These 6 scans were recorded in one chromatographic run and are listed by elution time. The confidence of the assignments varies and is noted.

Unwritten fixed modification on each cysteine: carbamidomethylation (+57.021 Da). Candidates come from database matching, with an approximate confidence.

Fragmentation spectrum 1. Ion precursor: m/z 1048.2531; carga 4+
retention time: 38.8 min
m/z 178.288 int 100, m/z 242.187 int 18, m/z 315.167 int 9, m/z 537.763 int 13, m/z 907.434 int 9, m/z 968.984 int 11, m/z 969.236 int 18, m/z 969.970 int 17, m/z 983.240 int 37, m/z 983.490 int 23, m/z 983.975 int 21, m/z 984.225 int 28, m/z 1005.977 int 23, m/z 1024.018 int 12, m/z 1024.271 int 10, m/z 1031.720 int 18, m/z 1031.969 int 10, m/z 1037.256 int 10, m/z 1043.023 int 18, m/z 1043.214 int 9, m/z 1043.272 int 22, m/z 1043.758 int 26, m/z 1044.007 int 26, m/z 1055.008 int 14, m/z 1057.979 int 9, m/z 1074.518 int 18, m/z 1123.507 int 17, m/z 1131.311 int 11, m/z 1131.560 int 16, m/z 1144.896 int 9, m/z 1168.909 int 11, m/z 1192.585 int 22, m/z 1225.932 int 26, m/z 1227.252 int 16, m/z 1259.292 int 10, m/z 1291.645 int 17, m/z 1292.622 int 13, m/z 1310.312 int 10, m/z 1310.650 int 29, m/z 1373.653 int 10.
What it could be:
#1 VASGEAGGITQHIGAYHVETENGM[+15.9949]ITFLDTPGHAAFTSMR - weak, 60%
#2 something unlisted - weak, 40%
Matched peaks: {"1074.518": "y10", "537.763": "y10(2+)", "1225.932": "y34(3+)", "1292.622": "y36(3+)", "315.167": "b4", "1043.758": "parent-H2O(4+)", "1044.007": "parent-H2O(4+) M+1"}

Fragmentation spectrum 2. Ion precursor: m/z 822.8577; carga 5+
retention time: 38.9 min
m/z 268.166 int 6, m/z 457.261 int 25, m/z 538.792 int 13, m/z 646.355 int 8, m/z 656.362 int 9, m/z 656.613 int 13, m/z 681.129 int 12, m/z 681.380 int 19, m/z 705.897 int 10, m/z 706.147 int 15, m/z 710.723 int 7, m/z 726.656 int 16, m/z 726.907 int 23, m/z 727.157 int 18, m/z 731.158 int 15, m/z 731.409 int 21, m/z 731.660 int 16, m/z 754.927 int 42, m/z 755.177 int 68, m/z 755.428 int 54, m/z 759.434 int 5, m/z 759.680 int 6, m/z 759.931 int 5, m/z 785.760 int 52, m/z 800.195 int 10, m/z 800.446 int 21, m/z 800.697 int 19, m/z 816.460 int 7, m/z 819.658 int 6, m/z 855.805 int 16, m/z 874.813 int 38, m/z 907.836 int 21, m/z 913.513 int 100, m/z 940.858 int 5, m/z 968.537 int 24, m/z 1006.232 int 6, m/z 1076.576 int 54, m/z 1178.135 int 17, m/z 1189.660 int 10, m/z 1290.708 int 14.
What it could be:
#1 RLNTPPAPHGEGELIVHPITPQPIGVVTIYPGISADVVR - strong, 90%
Matched peaks: {"646.355": "y6", "759.434": "y7", "816.460": "y8", "913.513": "y9", "457.261": "y9(2+)", "1076.576": "y10", "538.792": "y10(2+)", "1189.660": "y11", "1290.708": "y12", "710.723": "b20(3+)", "1178.135": "b22(2+)", "785.760": "b22(3+)", "855.805": "b24(3+)", "874.813": "b25(3+)", "907.836": "b26(3+)", "940.858": "b27(3+)", "268.166": "int(PIG)"}

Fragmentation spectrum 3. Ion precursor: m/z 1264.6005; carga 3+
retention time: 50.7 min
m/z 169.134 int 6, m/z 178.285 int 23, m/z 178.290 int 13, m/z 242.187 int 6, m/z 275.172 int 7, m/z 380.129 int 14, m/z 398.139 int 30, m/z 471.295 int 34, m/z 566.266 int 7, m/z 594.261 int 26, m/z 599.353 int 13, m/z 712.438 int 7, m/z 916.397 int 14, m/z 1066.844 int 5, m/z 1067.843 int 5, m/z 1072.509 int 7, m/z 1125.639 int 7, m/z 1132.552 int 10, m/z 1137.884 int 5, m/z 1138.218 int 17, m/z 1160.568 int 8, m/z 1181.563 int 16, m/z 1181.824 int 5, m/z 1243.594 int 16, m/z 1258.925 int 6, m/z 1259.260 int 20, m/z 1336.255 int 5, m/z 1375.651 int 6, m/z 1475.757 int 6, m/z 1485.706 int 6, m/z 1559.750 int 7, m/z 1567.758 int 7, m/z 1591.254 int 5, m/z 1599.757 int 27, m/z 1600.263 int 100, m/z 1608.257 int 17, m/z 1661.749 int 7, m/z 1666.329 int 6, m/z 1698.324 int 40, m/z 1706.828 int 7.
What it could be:
#1 YSM[+15.9949]PVPMM[+15.9949]NIINGGEHADNNVDIQEFMIQPVGAK - weak, 45%
#2 YSM[+15.9949]PVPM[+15.9949]MNIINGGEHADNNVDIQEFMIQPVGAK - very weak, 10%
#3 YSM[+15.9949]PVPMMNIINGGEHADNNVDIQEFM[+15.9949]IQPVGAK - very weak, 5%
#4 something unlisted - weak, 40%
The doubt is over which residue is modified.
Matched peaks, taking the likeliest candidate: {"275.172": "y3", "471.295": "y5", "599.353": "y6", "712.438": "y7", "1475.757": "y13", "1485.706": "y27(2+)", "1599.757": "y29(2+)", "398.139": "b3", "594.261": "b5", "1567.758": "y29-CH4SO(2+)", "1591.254": "y29-NH3(2+)", "380.129": "b3-H2O", "566.266": "a5", "1258.925": "parent-NH3(3+)", "1259.260": "parent-NH3(3+) M+1"}

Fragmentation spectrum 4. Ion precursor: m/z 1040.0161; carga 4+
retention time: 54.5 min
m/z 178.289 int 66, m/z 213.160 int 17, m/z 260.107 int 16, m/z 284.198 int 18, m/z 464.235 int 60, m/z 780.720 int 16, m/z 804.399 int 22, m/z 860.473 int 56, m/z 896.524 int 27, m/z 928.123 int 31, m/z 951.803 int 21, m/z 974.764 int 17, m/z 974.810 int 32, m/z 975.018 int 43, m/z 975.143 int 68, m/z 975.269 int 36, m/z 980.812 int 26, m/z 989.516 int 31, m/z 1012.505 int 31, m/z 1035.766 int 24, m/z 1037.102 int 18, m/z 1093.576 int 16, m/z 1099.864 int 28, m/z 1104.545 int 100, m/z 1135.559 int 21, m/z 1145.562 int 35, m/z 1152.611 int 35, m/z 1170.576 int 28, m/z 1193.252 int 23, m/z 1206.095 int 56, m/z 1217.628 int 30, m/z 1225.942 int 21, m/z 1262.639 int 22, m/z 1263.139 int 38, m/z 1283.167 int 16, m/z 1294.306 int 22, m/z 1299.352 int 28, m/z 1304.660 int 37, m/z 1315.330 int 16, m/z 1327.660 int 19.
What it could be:
#1 DLPTISAQHFHTAVHNEEQLAALEEASLDEPVTVWMK - strong, 90%
Matched peaks: {"464.235": "y3", "860.473": "y7", "989.516": "y8", "1104.545": "y9", "1217.628": "y10", "1304.660": "y11", "1170.576": "b21(2+)", "780.720": "b21(3+)", "1206.095": "b22(2+)", "804.399": "b22(3+)", "1262.639": "b23(2+)", "928.123": "b25(3+)", "951.803": "b26(3+)", "980.812": "b27(3+)", "1099.864": "b30(3+)", "1035.766": "parent-NH3(4+)", "1263.139": "b23(2+) M+1"}

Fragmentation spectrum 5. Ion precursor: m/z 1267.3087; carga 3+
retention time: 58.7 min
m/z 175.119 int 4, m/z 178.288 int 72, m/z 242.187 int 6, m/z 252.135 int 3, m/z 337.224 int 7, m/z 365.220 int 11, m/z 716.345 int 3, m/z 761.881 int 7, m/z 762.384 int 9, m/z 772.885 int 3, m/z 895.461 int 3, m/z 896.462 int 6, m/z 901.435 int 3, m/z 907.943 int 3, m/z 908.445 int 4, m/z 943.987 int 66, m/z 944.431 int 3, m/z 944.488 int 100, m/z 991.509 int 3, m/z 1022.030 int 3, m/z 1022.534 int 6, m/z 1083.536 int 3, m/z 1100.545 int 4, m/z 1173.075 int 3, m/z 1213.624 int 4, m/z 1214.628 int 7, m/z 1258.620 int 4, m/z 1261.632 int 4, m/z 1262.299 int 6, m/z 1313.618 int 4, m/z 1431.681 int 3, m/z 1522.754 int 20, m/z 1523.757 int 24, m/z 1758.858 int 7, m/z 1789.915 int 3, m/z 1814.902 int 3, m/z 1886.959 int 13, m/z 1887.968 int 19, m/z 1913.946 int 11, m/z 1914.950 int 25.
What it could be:
#1 VTTFGESHGLALGCIVDGVPPGIPLTEADLQHDLDR - strong, 90%
Matched peaks: {"175.119": "y1", "896.462": "y7", "1522.754": "y13", "761.881": "y13(2+)", "1789.915": "y16", "895.461": "y16(2+)", "1886.959": "y17", "943.987": "y17(2+)", "1022.030": "y19(2+)", "1100.545": "b11", "1213.624": "b12", "907.943": "b18(2+)", "1913.946": "b19", "1261.632": "parent-NH3(3+)", "252.135": "int(PPG)", "365.220": "int(PPGI)", "762.384": "y13(2+) M+1", "908.445": "b18(2+) M+1", "944.488": "y17(2+) M+1", "1022.534": "y19(2+) M+1", "1523.757": "y13 M+1", "1887.968": "y17 M+1", "1914.950": "b19 M+1"}

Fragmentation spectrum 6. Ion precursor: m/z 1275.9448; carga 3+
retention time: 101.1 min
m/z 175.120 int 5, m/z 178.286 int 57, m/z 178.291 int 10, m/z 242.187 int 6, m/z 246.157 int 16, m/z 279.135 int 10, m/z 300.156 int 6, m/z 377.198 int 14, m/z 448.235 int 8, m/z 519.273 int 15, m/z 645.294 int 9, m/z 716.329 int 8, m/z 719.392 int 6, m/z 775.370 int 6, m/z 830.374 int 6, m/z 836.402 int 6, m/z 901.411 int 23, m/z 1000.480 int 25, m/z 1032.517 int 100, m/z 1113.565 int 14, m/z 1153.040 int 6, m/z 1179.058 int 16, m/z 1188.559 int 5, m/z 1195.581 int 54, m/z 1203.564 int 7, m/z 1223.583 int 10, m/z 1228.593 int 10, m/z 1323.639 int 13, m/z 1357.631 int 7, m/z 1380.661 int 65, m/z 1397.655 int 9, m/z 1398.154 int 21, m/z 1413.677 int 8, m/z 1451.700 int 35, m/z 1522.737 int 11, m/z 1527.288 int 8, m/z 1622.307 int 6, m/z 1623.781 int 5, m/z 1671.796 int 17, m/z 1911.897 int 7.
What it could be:
#1 AEVMDVANAVLDGTDAVMLSAETAAGQYPSETVAAMAR - very strong, 99%
Matched peaks: {"175.120": "y1", "246.157": "y2", "377.198": "y3", "448.235": "y4", "519.273": "y5", "719.392": "y7", "1032.517": "y10", "1195.581": "y11", "1323.639": "y12", "1380.661": "y13", "1451.700": "y14", "1522.737": "y15", "1623.781": "y16", "1413.677": "y28(2+)", "300.156": "b3", "645.294": "b6", "716.329": "b7", "830.374": "b8", "901.411": "b9", "1000.480": "b10", "1113.565": "b11", "1228.593": "b12", "1671.796": "b17"}

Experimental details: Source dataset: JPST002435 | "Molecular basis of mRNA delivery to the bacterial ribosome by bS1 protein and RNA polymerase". Species sampled: Escherichia coli. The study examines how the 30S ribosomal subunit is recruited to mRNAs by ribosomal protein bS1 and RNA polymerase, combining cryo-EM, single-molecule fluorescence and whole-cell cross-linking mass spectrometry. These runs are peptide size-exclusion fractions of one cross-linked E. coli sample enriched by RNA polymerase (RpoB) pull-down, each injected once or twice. Recorded for this sample: fraction: peptide SEC fraction 5. The protease used was trypsin. Instrument: Orbitrap Fusion Lumos, HCD.